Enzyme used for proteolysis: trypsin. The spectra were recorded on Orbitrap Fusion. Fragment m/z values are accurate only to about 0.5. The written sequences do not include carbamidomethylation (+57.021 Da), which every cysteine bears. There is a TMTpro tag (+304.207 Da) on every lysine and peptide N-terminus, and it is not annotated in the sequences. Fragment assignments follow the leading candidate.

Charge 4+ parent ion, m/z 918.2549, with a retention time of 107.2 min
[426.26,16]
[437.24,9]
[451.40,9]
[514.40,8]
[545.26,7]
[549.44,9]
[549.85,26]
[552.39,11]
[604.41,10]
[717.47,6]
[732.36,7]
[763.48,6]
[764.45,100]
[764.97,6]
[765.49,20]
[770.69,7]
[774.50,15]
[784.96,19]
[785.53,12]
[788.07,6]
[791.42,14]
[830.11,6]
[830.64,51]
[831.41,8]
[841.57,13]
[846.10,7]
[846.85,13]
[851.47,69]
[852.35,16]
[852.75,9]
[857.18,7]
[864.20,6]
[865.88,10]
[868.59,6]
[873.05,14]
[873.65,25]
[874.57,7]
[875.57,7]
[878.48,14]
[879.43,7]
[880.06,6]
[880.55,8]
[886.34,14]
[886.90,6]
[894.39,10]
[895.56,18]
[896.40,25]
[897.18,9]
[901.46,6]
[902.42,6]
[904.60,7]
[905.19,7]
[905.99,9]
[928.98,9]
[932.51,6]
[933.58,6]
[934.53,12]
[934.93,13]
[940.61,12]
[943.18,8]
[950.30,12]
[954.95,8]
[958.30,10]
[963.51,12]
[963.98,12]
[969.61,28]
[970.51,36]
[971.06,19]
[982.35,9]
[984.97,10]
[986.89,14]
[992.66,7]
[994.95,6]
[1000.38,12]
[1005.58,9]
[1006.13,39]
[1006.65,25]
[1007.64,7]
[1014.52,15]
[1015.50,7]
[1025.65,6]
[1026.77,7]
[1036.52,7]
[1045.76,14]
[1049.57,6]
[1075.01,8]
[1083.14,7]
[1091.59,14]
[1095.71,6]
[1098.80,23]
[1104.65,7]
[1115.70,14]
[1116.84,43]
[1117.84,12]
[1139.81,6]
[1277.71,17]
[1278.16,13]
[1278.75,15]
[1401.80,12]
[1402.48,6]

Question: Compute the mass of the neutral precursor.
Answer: In daltons, 3668.990, from (m/z − 1.00728) × 4.

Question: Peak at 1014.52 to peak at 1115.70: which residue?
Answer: Measured gap 101.18 versus residue mass 101.05: a match to threonine (T).

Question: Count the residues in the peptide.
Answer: Its length is 30 residues.

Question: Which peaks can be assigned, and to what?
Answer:
451.40  y1
552.39  y2
764.45  y4
851.47  y5
426.26  y5 2+
1014.52  y6
1115.70  y7
732.36  y10 2+
830.64  y12 2+
994.95  y16 2+
1277.71  y21 2+
604.41  b3
717.47  b4
774.50  b5
873.65  b6
1116.84  b9
970.51  b17 2+
1006.13  b18 2+
1045.76  b8 or b19-H2O 2+
852.35  y5 iso1
874.57  b6 iso1
1015.50  y6 iso1
1117.84  b9 iso1

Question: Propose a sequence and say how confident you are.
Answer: VTVLGVATAPQQVLSNGAPVSNFTYSPDTK - 0.99

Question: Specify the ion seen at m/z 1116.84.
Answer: m/z 1116.84 is identified as b9, representing the first 9 residues (VTVLGVATA), charge 1+.

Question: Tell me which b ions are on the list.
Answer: b3, b4, b5, b6, b9, b17 and b18.

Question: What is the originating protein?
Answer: Lysosomal alpha-glucosidase (GAA, F7AD90), residues 904 to 933 (other genes whose proteins hold it: 1).

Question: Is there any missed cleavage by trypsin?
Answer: No missed sites.